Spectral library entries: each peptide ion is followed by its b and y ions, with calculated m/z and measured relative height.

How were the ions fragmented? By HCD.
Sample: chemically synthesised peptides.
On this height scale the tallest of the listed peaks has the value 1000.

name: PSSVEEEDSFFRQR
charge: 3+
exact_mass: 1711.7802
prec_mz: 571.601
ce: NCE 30
peak_list:
  175.119: 30  # y1
  185.092: 120  # b2
  272.124: 50  # b3
  303.178: 10  # y2
  371.193: 10  # b4
  420.727: 190  # y6++
  478.241: 40  # y7++
  500.235: 10  # b5
  542.762: 60  # y8++
  607.283: 100  # y9++
  671.805: 270  # y10++
  721.339: 140  # y11++
  764.855: 650  # y12++
  769.842: 10  # b13++
  808.371: 1000  # y13++
  840.448: 20  # y6
  873.347: 10  # b8

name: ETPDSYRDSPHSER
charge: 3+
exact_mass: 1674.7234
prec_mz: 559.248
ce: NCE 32
peak_list:
  175.119: 40  # y1
  231.098: 60  # b2
  264.630: 40  # y4++
  313.156: 40  # y5++
  356.672: 50  # y6++
  391.194: 70  # y3
  492.236: 20  # y8++
  528.253: 50  # y4
  573.768: 40  # y9++
  617.284: 290  # y10++
  625.305: 30  # y5
  674.797: 250  # y11++
  712.337: 50  # y6
  723.324: 1000  # y12++
  773.848: 20  # y13++

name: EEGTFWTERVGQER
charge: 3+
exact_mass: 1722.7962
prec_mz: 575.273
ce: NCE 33
peak_list:
  175.119: 80  # y1
  259.092: 40  # b2
  372.709: 80  # y6++
  437.230: 70  # y7++
  487.754: 480  # y8++
  489.242: 50  # y4
  580.794: 1000  # y9++
  588.310: 30  # y5
  654.328: 640  # y10++
  704.852: 100  # y11++
  733.363: 570  # y12++
  797.884: 50  # y13++

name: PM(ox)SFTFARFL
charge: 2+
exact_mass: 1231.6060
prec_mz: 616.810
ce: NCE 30
peak_list:
  132.102: 10  # y1
  245.095: 660  # b2
  279.170: 50  # y2
  332.127: 150  # b3
  435.271: 50  # y3
  477.729: 100  # b8++
  479.196: 40  # b4
  506.309: 130  # y4
  551.263: 70  # b9++
  568.284: 40  # y9++
  580.244: 20  # b5
  653.377: 190  # y5
  727.312: 20  # b6
  754.425: 370  # y6
  901.493: 270  # y7
  988.525: 1000  # y8
  1135.560: 170  # y9

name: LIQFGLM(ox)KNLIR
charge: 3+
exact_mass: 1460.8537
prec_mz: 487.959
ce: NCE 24
peak_list:
  175.119: 20  # y1
  227.175: 150  # b2
  288.203: 20  # y2
  355.234: 40  # b3
  395.734: 20  # y6++
  480.787: 80  # y8++
  515.330: 30  # y4
  554.321: 280  # y9++
  618.350: 1000  # y10++
  643.425: 30  # y5
  674.892: 220  # y11++
  790.460: 10  # y6
  960.566: 20  # y8

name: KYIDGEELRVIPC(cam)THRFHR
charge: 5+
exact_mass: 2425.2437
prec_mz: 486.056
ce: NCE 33
peak_list:
  175.119: 560  # y1
  285.156: 20  # y6+++
  292.166: 70  # b2
  308.177: 20  # y4++
  312.178: 30  # y2
  370.851: 140  # y8+++
  376.707: 150  # y5++
  405.250: 100  # b3
  427.231: 260  # y6++
  459.246: 60  # y3
  493.602: 30  # y11+++
  507.246: 320  # y7++
  520.277: 70  # b4
  531.297: 200  # y12+++
  552.788: 360  # b9++
  555.772: 1000  # y8++
  574.311: 340  # y13+++
  577.298: 70  # b5
  602.322: 200  # b10++
  612.314: 70  # y9++
  617.325: 130  # y14+++
  636.332: 350  # y15+++
  658.864: 90  # b11++
  661.849: 50  # y10++
  674.674: 560  # y16+++
  712.369: 100  # y17+++

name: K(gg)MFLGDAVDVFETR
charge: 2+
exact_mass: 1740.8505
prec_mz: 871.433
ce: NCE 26
peak_list:
  175.119: 40  # y1
  276.167: 110  # y2
  374.186: 340  # b2
  405.209: 80  # y3
  521.254: 470  # b3
  552.278: 210  # y4
  634.338: 500  # b4
  651.346: 160  # y5
  691.360: 90  # b5
  766.373: 280  # y6
  806.387: 110  # b6
  865.441: 170  # y7
  877.424: 70  # b7
  936.479: 250  # y8
  976.492: 130  # b8
  1051.505: 210  # y9
  1091.519: 130  # b9
  1108.527: 1000  # y10
  1190.587: 120  # b10
  1221.611: 500  # y11
  1337.656: 70  # b11
  1368.679: 790  # y12
  1466.698: 80  # b12
  1499.720: 120  # y13

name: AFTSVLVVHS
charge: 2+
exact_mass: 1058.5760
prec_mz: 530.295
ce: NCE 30
peak_list:
  106.050: 50  # y1
  219.113: 840  # b2
  243.109: 880  # y2
  320.160: 260  # b3
  327.203: 40  # y6++
  342.177: 450  # y3
  407.193: 20  # b4
  421.243: 50  # y8++
  441.246: 470  # y4
  506.261: 30  # b5
  554.330: 860  # y5
  653.398: 400  # y6
  718.413: 20  # b7
  740.430: 640  # y7
  841.478: 1000  # y8

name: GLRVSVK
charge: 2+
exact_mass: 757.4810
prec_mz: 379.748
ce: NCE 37
peak_list:
  147.113: 580  # y1
  171.113: 160  # b2
  246.181: 50  # y2
  257.161: 60  # b5++
  327.214: 530  # b3
  333.213: 20  # y3
  426.282: 130  # b4
  432.282: 20  # y4
  513.314: 1000  # b5
  588.383: 50  # y5
  612.383: 110  # b6

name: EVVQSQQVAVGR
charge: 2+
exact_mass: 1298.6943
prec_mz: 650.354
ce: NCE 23
peak_list:
  175.119: 40  # y1
  229.118: 530  # b2
  232.140: 1000  # y2
  328.187: 230  # b3
  331.209: 300  # y3
  402.246: 530  # y4
  422.735: 10  # y8++
  456.245: 120  # b4
  486.765: 330  # y9++
  501.314: 180  # y5
  536.299: 630  # y10++
  543.277: 60  # b5
  585.833: 20  # y11++
  629.373: 160  # y6
  671.336: 30  # b6
  757.432: 120  # y7
  799.394: 30  # b7
  844.464: 390  # y8
  898.463: 50  # b8
  969.500: 50  # b9
  972.522: 260  # y9
  1068.568: 70  # b10
  1071.591: 110  # y10

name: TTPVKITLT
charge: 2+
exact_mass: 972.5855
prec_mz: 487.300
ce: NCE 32
peak_list:
  120.066: 290  # y1
  203.103: 470  # b2
  233.150: 60  # y2
  334.197: 10  # y3
  386.252: 1000  # y7++
  436.776: 10  # y8++
  447.281: 30  # y4
  575.376: 210  # y5
  640.403: 20  # b6
  674.445: 120  # y6
  741.451: 20  # b7
  771.497: 520  # y7

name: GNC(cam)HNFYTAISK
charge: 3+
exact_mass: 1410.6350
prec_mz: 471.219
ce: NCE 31
peak_list:
  147.113: 320  # y1
  172.072: 150  # b2
  234.145: 990  # y2
  260.160: 40  # y5++
  341.692: 20  # y6++
  347.229: 410  # y3
  365.640: 20  # b6++
  415.226: 40  # y7++
  418.266: 470  # y4
  469.161: 30  # b4
  472.248: 70  # y8++
  519.314: 1000  # y5
  540.777: 50  # y9++
  583.204: 120  # b5
  620.793: 160  # y10++
  677.814: 20  # y11++
  682.377: 260  # y6
  730.273: 240  # b6
  829.445: 60  # y7
  893.336: 30  # b7
  943.488: 60  # y8
  1065.421: 20  # b9

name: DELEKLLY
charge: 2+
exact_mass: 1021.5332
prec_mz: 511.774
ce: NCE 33
peak_list:
  182.081: 760  # y1
  245.077: 1000  # b2
  295.165: 180  # y2
  358.161: 170  # b3
  389.739: 50  # y6++
  408.249: 20  # y3
  487.203: 190  # b4
  536.344: 230  # y4
  615.298: 110  # b5
  665.387: 340  # y5
  728.383: 510  # b6
  778.471: 310  # y6
  841.467: 190  # b7

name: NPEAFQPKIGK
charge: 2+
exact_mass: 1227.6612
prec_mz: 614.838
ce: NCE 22
peak_list:
  147.113: 70  # y1
  204.134: 360  # y2
  212.103: 270  # b2
  317.218: 150  # y3
  341.146: 300  # b3
  412.183: 410  # b4
  509.290: 350  # y9++
  541.785: 20  # b10++
  542.366: 730  # y5
  557.816: 1000  # y10++
  559.251: 200  # b5
  670.425: 230  # y6
  687.310: 410  # b6
  817.493: 510  # y7
  888.530: 460  # y8
  912.457: 80  # b8
  1017.573: 170  # y9
  1025.542: 290  # b9
  1082.563: 50  # b10